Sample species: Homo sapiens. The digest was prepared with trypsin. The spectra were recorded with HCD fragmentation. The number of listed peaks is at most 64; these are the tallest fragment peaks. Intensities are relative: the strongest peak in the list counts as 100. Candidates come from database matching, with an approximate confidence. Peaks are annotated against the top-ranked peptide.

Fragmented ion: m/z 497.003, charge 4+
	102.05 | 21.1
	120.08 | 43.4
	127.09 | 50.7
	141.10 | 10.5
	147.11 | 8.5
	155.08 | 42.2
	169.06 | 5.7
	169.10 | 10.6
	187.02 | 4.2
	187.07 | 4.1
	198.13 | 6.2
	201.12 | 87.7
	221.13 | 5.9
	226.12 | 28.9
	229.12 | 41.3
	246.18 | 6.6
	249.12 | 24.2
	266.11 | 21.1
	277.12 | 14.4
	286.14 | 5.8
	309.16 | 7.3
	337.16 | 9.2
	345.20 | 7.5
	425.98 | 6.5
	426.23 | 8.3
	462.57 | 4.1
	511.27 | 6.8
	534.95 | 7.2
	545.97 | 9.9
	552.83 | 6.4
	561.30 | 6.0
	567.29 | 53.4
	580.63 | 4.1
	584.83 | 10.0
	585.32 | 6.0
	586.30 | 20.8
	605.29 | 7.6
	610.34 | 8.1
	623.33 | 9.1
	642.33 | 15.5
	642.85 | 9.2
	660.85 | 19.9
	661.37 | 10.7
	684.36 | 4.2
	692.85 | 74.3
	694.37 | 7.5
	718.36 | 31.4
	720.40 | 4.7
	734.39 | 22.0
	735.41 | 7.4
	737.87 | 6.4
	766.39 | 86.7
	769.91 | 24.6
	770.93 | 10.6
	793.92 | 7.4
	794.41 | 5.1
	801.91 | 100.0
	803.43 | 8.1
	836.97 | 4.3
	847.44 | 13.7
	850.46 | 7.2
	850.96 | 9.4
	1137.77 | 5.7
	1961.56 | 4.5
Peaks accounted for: 147.11 = y_1, 642.33 = y_10(2+), 692.85 = y_11(2+), 766.39 = y_12(2+), 801.91 = y_13(2+), 534.95 = y_13(3+), 567.29 = y_14(3+), 586.30 = y_15(3+), 229.12 = b_2, 286.14 = b_3, 660.85 = y_11-CH4SO(2+), 734.39 = y_12-CH4SO(2+), 769.91 = y_13-CH4SO(2+), 201.12 = a_2, 127.09 = int(GP-CO), 141.10 = int(PA-CO), 155.08 = int(GP), 169.06 = int(EG-H2O), 169.10 = int(PA), 187.07 = int(EG), 221.13 = int(FT-CO), 226.12 = int(GPA), 249.12 = int(FT), 102.05 = immonium E, 120.08 = immonium F
Plausible peptides:
1. VEGPAFTDAIRM(ox)YRQSK, 0.90
PTMs: oxidation on M12 | Bond coverage: 7 of 16